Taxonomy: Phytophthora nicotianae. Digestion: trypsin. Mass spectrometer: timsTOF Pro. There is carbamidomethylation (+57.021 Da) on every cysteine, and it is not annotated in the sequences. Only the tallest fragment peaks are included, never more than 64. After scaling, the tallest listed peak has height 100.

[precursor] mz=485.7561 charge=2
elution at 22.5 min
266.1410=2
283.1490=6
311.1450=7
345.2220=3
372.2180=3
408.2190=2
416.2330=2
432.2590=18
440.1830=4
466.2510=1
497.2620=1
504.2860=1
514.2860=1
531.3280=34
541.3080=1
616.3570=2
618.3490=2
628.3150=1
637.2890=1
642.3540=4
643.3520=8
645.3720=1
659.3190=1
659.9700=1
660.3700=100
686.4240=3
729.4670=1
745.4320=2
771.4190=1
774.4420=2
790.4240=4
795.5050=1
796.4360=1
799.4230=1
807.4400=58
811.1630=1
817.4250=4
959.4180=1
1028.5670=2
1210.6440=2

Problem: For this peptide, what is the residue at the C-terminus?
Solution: Arginine (R)

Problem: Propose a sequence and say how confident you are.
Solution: {"YFEVSGIR": "almost certain, 99%"}

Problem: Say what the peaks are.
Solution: 283.15: a2 | 345.22: y3 | 432.26: y4 | 440.18: b3 | 531.33: y5 | 642.35: y6-18 | 660.37: y6 | 807.44: y7

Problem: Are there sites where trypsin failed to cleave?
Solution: It has none.

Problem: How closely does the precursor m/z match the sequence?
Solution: theoretical_mz=485.7533; error=+5.8 ppm.